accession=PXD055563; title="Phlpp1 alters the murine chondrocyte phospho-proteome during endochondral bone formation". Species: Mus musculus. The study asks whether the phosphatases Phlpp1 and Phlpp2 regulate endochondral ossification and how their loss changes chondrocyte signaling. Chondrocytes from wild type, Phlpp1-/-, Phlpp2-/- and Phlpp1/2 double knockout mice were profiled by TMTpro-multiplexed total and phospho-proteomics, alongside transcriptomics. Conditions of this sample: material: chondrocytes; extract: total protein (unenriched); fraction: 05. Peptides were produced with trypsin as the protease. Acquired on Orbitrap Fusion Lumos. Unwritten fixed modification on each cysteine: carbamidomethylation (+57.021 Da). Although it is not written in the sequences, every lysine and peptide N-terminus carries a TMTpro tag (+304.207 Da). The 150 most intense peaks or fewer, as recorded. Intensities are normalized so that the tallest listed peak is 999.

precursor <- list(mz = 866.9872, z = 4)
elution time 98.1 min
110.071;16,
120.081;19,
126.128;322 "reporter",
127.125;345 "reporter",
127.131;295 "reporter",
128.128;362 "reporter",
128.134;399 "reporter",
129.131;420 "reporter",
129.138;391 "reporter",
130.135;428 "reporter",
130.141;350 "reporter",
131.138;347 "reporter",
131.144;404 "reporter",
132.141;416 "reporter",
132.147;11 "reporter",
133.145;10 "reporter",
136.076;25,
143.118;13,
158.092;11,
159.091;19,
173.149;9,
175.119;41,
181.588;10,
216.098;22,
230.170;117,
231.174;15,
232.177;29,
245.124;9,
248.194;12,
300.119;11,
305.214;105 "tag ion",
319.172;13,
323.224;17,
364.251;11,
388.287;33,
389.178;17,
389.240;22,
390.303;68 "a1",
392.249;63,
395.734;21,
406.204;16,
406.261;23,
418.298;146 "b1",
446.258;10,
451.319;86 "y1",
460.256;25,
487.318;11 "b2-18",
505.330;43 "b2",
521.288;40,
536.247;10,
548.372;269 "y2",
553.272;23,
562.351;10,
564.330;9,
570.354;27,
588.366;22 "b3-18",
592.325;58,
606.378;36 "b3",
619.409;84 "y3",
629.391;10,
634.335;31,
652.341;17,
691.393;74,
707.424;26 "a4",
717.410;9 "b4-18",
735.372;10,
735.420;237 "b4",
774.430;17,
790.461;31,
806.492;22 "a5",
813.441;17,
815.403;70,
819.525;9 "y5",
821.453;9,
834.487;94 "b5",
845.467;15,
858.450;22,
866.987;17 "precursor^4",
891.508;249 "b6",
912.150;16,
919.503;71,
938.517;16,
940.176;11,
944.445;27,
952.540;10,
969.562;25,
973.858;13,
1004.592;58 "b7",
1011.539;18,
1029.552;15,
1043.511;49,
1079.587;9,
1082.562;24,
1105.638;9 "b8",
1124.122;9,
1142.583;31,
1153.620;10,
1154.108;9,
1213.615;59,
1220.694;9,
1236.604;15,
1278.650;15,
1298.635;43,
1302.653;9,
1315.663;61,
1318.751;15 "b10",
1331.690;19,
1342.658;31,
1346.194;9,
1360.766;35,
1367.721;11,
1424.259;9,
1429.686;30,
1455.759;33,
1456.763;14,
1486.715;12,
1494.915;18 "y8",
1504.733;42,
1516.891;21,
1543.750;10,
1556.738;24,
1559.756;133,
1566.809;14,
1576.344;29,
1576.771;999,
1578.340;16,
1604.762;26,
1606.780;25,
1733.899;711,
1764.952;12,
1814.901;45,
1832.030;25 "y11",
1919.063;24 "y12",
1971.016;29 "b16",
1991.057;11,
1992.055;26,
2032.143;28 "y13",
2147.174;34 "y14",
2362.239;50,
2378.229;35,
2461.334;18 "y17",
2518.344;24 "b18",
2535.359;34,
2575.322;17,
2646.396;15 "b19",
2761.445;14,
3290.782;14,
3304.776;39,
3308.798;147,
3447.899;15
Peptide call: ISTEVGITNVDLSTVDKDQSIAPK with a sodium ion in place of a proton (+21.982 Da); the site is not settled (fairly confident)
Protein: Dolichyl-diphosphooligosaccharide--protein glycosyltransferase subunit 2 (Rpn2, Q9DBG6) | Residues: 369-392